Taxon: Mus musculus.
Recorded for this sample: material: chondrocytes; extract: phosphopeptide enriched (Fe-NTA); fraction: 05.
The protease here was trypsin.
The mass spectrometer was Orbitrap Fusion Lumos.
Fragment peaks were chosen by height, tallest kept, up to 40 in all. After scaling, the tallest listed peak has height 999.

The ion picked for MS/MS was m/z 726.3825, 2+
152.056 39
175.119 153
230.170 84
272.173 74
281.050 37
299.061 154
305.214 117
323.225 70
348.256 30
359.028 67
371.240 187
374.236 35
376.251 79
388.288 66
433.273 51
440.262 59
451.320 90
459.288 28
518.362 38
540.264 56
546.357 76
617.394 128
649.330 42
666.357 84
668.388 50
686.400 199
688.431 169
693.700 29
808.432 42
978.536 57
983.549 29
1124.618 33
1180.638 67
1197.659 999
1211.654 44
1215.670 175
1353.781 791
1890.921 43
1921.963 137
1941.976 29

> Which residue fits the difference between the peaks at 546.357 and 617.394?
For a gap of 71.037, the match is alanine (A), with residue mass 71.037.

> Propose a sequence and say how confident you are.
(tmtpro)-AGLAAPES(ph)PVR [firm, 99%]

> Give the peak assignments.
175.119 (y1), 305.214 (tag ion), 348.256 (a1), 371.240 (y3), 376.251 (b1), 433.273 (b2), 440.262 (y4-H3PO4), 518.362 (a3), 546.357 (b3), 617.394 (b4), 666.357 (y6-H3PO4), 688.431 (b5), 808.432 (y8-H3PO4), 978.536 (y10-H3PO4), 983.549 (b8-H3PO4)

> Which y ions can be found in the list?
y1 and y3.

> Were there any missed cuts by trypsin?
No.

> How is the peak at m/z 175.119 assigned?
You are looking at y1 at m/z 175.119, which corresponds to the last residue (R), charge 1+.

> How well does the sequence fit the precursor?
Since the calculated m/z is 726.3826, the error works out to -0.1 ppm.